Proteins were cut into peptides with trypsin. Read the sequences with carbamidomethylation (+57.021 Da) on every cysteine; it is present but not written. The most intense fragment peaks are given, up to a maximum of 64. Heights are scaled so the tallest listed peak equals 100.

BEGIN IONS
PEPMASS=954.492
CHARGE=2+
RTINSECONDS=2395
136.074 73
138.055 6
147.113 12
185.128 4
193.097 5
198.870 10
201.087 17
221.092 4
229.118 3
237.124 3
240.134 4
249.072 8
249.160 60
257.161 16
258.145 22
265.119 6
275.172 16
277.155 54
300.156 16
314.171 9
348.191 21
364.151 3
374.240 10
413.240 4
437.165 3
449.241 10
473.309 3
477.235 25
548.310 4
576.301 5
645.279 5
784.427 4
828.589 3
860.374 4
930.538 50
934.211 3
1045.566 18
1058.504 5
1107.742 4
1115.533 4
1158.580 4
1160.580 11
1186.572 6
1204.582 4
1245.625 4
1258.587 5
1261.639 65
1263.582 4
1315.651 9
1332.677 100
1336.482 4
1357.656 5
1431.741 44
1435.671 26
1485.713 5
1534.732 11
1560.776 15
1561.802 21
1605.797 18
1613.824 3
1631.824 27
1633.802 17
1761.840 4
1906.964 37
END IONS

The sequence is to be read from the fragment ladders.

Given a precursor m/z of 954.492 and a charge of 2+, the neutral mass equals 1906.969 Da.

y series read C-terminus first; origin at water plus a proton (19.018):
y1 147.113: +128.095 = K
y2 275.172: +128.059 = Q
y3 374.240: +99.068 = V
y4 473.309: +99.069 = V
y ion 930.538: +457.229 = residues left unassigned
y ion 1045.566: +115.028 = D
y ion 1160.580: +115.014 = D
y ion 1261.639: +101.059 = T
y ion 1332.677: +71.038 = A
y ion 1431.741: +99.064 = V
y ion 1560.776: +129.035 = E
y ion 1631.824: +71.048 = A
From: last y ion; to: whole peptide (MH+); difference: 276.15 = a gap that could be L/I + Y

Starting from a proton (1.007), the b series reads from the N-terminus:
b2 277.155: +276.148 = a gap that could be L/I + Y
b3 348.191: +71.036 = A
b4 477.235: +129.044 = E
b5 576.301: +99.066 = V
b ion 1435.671: +859.370 = residues left unassigned
b ion 1534.732: +99.061 = V
b ion 1633.802: +99.070 = V
Beyond the last b ion, up to the whole peptide (MH+, less water): 256.16 = a gap that could be K + Q

These steps get as far as <276.148>AEVATDD<457.229>VVQK, leaving the gaps open.

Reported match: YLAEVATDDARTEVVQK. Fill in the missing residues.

276.148: YL, 276.147 by calculation
457.229: ARTE, 457.228 by calculation
Total: 1906.964 Da calculated, 1906.969 Da from the precursor.

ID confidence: 99%
Peak annotations: 136.074 = imm(Y) | 147.113 = y1 | 185.128 = internal-LA | 201.087 = internal-AE | 229.118 = internal-EV | 249.160 = a2 | 257.161 = y2-18 | 258.145 = y2-17 | 275.172 = y2 | 277.155 = b2 | 300.156 = internal-AEV | 314.171 = internal-LAE | 348.191 = b3 | 374.240 = y3 | 413.240 = internal-LAEV | 449.241 = a4 | 473.309 = y4 | 477.235 = b4 | 548.310 = a5 | 576.301 = b5 | 930.538 = y8 | 1045.566 = y9 | 1160.580 = y10 | 1261.639 = y11 | 1315.651 = y12-17 | 1332.677 = y12 | 1431.741 = y13 | 1435.671 = b13 | 1534.732 = b14 | 1560.776 = y14 | 1613.824 = y15-18 | 1631.824 = y15 | 1633.802 = b15